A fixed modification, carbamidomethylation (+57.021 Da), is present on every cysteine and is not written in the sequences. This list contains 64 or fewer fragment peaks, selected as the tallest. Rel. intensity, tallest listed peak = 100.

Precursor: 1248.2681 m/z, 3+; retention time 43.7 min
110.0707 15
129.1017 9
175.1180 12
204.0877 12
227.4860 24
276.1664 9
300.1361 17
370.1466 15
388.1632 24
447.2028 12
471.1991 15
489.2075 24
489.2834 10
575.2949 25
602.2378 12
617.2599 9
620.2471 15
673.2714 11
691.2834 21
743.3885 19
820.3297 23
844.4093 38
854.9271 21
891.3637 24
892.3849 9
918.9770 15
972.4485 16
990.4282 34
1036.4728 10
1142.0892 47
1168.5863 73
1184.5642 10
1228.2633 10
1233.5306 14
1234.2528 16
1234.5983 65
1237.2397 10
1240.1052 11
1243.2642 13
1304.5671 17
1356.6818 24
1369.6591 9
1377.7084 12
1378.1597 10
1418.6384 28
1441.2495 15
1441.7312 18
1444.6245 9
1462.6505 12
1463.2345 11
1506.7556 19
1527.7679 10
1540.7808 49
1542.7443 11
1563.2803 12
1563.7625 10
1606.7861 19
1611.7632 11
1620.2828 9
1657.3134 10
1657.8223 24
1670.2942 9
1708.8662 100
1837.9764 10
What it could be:
- YSHTMAEAVNEARPMAFKPAPFQPVQPEESQVR | 99%
Elemental formula: C165H252N46O50S2
Calculated mass: 3741.8032 Da
Precursor error: -5.5 ppm
Bonds covered: 18 of 32
Source protein: Alpha-2-macroglobulin like 1 (A2ML1, F1MB32)
Residues: 702-734
Order not fixed by the main ion series: Y1-H3, N10-E11, P14-F17, P19-A20, P21-Q23, P24-Q26, P27-E28, S30-V32
Fragment annotation: y15 at 1708.8662, y10 at 1168.5863, y13 at 1540.7808, y20^2 at 1142.0892, y7 at 844.4093, b9 at 990.4282, internal-PMAFK at 575.2949, b3 at 388.1632, b4 at 489.2075, b8 at 891.3637, b7 at 820.3297, b6 at 691.2834, y15^2 at 854.9271, internal-PMA at 300.1361, b12 at 1304.5671, H immonium at 110.0707, b5 at 620.2471, b3-H2O at 370.1466, y16^2 at 918.9770, b4-H2O at 471.1991, b11 at 1233.5306, y1 at 175.1180, b5-H2O at 602.2378, b28^2 at 1563.2803, internal-PMAF at 447.2028, b6-H2O at 673.2714, y4 at 489.2834, b11^2 at 617.2599

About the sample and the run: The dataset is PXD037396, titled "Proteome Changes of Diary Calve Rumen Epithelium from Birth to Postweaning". The sample analysed here came from Bos taurus. Recorded for this sample: strain: Holstein; material: rumen epithelium. Enzyme used for proteolysis: trypsin. The spectra come from Q Exactive HF, and fragmentation was by HCD.